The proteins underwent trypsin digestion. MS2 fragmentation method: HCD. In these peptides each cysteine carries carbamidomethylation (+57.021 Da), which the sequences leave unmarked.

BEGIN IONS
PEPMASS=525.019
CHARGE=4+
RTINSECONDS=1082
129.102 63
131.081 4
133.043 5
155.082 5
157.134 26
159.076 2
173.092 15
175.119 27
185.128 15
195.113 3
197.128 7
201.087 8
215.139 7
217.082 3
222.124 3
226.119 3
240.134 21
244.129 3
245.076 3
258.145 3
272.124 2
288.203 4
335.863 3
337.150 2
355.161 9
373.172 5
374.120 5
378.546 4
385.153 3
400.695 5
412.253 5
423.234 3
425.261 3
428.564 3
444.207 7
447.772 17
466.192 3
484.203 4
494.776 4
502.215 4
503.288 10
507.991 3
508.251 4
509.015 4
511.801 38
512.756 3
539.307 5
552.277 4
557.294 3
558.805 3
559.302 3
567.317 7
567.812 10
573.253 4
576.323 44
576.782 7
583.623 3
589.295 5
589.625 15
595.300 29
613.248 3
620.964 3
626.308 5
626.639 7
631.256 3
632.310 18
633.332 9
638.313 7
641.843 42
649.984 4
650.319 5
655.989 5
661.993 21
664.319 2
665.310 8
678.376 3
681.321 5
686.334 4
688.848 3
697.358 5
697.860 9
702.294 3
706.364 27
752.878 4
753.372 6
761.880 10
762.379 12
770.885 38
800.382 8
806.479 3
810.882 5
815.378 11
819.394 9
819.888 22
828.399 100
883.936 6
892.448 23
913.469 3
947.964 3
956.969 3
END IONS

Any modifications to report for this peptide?
No, none to report.

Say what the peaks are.
ion	m/z
y1 +R	175.119
y2 +L	288.203
y3 +H	425.261
y4 +N	539.307
y6++ +KR	412.253
y7++ +A	447.772
y8++ +Q	511.801
y9++ +E	576.323
y10++ +M	641.843
y11++ +E	706.364
y12++ +E	770.885
y13++ +D	828.399
y14++ +K	892.448
y14+++	595.300
y15++ +E	956.969
y15+++	638.313
y16+++ +A	661.993
b2 +LA	185.128
b5 +EKD	557.294
b6 +E	686.334
b7 +E	815.378
y5-NH3	678.376
y6-NH3	806.479
y8-NH3++	503.288
y9-H2O++	567.317
y9-NH3++	567.812
y10-NH3++	633.332
y11-H2O++	697.358
y12-H2O++	761.880
y12-NH3++	762.379
y13-H2O++	819.394
y13-NH3++	819.888
y14-NH3++	883.936
y15-H2O++	947.964
a2	157.134
AE-CO internal	173.092
AE internal	201.087
DE-CO internal	217.082
EK-H2O internal	240.134
KD internal	244.129
DE internal	245.076
EK internal	258.145
EKD-H2O internal	355.161
EKD internal	373.172
DEE internal	374.120
AEKD internal	444.207
EKDE internal	502.215

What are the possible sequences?
LAEKDEEMEQAKRNHLR, 0.99

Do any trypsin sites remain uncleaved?
3 in total, after K4, K12 and R13.

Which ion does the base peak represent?
The peak at m/z 828.399 comes from y13++, that is, the last 13 residues (DEEMEQAKRNHLR), charge 2+.

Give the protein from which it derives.
Myosin-7 (MYH7, P12883), residues 1576 to 1592.

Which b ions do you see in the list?
b2, b5, b6 and b7.